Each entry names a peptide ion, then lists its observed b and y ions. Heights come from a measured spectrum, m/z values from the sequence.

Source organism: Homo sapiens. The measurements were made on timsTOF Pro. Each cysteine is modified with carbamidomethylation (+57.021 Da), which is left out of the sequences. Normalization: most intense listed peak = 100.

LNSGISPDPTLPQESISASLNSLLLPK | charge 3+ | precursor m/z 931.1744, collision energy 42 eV
244.1656	12	y2
315.1663	72	b3
357.2496	100	y3
372.1878	82	b4
485.2718	60	b5
572.3038	63	b6
670.4498	35	y6
784.3835	42	b8
784.4927	62	y7
848.9776	53	y16^2
984.6088	56	y9
1004.5699	69	y19^2
1055.6459	34	y10
1062.0834	25	y20^2
1095.5681	45	b11
1142.6780	45	y11
1154.1257	79	y22^2

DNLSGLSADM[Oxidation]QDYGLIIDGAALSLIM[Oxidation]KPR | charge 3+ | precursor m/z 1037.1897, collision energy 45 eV
230.0771	100	b2
272.1717	52	y2
343.1612	35	b3
400.2667	91	y3
430.1932	64	b4
487.2147	62	b5
600.2988	31	b6
660.3862	59	y5
687.3308	37	b7
860.5023	38	y7
873.3948	64	b9
973.5863	44	y8
1045.5693	57	y19^2
1119.0870	52	y20^2
1172.6820	13	y11
1212.1191	45	y22^2
1255.6351	73	y23^2
1287.7090	12	y12
1340.6879	91	y25^2

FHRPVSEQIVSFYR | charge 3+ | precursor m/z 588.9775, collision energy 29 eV
285.1346	15	b2
319.1821	26	b5^2
336.1792	34	y5^2
338.1823	14	y2
362.6981	42	b6^2
392.7213	45	y6^2
427.2194	28	b7^2
441.2357	14	b3
485.2507	38	y3
491.2487	93	b8^2
547.7907	47	b9^2
572.2827	100	y4
597.3250	26	b10^2
637.3569	47	b5
662.8484	25	y11^2
671.3511	89	y5
724.3889	19	b6
740.8990	37	y12^2
784.4352	68	y6
809.4285	32	y13^2
853.4315	57	b7
912.4938	8	y7
981.4901	33	b8
1041.5364	22	y8
1094.5741	17	b9
1128.5684	14	y9
1227.6368	12	y10
1324.6896	17	y11

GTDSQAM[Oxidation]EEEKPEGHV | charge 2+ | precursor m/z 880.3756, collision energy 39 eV
255.1452	44	y2
274.1034	50	b3
361.1354	45	b4
441.2092	51	y4
489.1940	42	b5
538.2620	100	y5
560.2311	76	b6
666.3569	50	y6
707.2665	34	b7
795.3995	48	y7
836.3091	42	b8
924.4421	50	y8
965.3517	36	b9
1053.4847	10	y9
1094.3943	48	b10
1222.4893	74	b11
1271.5573	67	y11
1486.6478	38	y13

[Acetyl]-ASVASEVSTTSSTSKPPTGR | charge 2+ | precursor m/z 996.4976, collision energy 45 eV
232.1404	11	y2
300.1554	27	b3
371.1925	23	b4
430.2408	47	y4
458.2245	21	b5
527.2936	100	y5
587.2672	25	b6
655.3886	22	y6
686.3356	36	b7
742.4206	35	y7
773.3676	27	b8
843.4683	24	y8
930.5003	29	y9
975.4630	4	b10
1017.5323	11	y10
1118.5801	4	y11
1219.6277	12	y12
1306.6598	46	y13
1405.7281	15	y14
1534.7708	4	y15
1692.8398	12	y17

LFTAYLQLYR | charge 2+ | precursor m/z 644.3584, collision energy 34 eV
261.1598	69	b2
338.1823	8	y2
362.2074	47	b3
433.2445	31	b4
451.2664	32	y3
579.3250	8	y4
596.3079	7	b5
692.4090	69	y5
837.4505	34	b7
855.4723	39	y6
926.5095	45	y7
1027.5571	100	y8
1174.6255	14	y9